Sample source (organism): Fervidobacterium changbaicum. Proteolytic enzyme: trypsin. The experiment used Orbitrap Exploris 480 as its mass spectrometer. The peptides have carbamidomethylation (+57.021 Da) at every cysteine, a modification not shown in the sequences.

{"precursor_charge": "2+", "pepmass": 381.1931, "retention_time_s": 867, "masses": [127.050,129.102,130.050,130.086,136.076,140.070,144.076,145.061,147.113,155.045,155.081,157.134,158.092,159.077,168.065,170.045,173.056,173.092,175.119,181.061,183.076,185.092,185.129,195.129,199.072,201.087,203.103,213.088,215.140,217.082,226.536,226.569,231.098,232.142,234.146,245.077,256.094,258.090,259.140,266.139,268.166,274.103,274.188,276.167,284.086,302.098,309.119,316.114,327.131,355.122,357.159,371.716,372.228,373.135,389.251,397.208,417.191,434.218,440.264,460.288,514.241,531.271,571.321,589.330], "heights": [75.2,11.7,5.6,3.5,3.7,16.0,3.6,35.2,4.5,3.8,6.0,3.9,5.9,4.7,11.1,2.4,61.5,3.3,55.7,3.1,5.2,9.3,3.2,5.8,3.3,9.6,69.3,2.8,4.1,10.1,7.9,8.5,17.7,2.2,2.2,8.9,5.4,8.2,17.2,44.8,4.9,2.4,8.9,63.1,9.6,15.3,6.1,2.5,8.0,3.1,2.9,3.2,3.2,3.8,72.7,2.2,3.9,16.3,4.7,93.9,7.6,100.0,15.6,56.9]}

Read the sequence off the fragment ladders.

Converting the precursor at m/z 381.1931 (2+) to neutral mass gives 760.372 Da.

y ladder from the C-terminus, baseline water + proton = 19.018:
y1 175.119: +156.101 = R
y2 276.167: +101.048 = T
y3 389.251: +113.084 = L/I
y4 460.288: +71.037 = A
y5 589.330: +129.042 = E
The whole peptide (MH+) lies 172.05 above the last y ion, matching a mass that would fit D + G

b-ion ladder, read starting at the N-terminus, from a single proton (1.007):
b2 173.056: +172.049 = a mass that would fit D + G
b3 302.098: +129.042 = E
b4 373.135: +71.037 = A
Gap from the last b ion to MH+ - H2O: 370.23 = unidentified residues

Reading, N- to C-terminus: [172.049]EALTR (unresolved stretches are given as masses). Read L as L or I.

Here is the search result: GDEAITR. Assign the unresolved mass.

172.049: GD, 172.048 by calculation
Total: 760.372 Da calculated, 760.372 Da from the precursor.

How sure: 0.99
Peaks accounted for:
- 175.119: y(1)
- 276.167: y(2)
- 389.251: y(3)
- 460.288: y(4)
- 589.330: y(5)
- 173.056: b(2)
- 302.098: b(3)
- 373.135: b(4)
- 158.092: y(1)-NH3
- 259.140: y(2)-NH3
- 372.228: y(3)-NH3
- 571.321: y(5)-H2O
- 155.045: b(2)-H2O
- 284.086: b(3)-H2O
- 355.122: b(4)-H2O
- 145.061: a(2)
- 274.103: a(3)
- 157.134: AI-CO internal
- 173.092: EA-CO internal
- 183.076: EA-H2O internal
- 185.129: AI internal
- 201.087: EA internal
- 215.140: IT internal
- 217.082: DE-CO internal
- 245.077: DE internal
- 316.114: DEA internal